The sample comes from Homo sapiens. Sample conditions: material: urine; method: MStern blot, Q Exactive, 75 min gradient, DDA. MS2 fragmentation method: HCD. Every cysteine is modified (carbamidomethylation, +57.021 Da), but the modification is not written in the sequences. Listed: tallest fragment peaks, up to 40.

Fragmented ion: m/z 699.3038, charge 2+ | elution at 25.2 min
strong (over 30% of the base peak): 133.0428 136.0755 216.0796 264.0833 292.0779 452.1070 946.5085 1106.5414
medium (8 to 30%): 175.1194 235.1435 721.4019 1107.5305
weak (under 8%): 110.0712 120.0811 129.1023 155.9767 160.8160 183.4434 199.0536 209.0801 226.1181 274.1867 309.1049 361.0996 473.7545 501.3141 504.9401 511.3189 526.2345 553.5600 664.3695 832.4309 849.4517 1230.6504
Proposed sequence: CMCPQGYQVVR
Match probability: 0.90
Matched intensity: 75%
Backbone bonds with an ion: 8 of 10
Species: Homo sapiens
Order not fixed by the main ion series: C1-M2, Q8-V9
Annotated peaks: 133.0428 (a1+) | 136.0755 (imm. Y) | 175.1194 (y1+) | 226.1181 (int(PQ)) | 264.0833 (a2+) | 274.1867 (y2+) | 292.0779 (b2+) | 452.1070 (b3+) | 473.7545 (y8++) | 501.3141 (y4+) | 664.3695 (y5+) | 721.4019 (y6+) | 832.4309 (y7-NH3+) | 849.4517 (y7+) | 946.5085 (y8+) | 1106.5414 (y9+)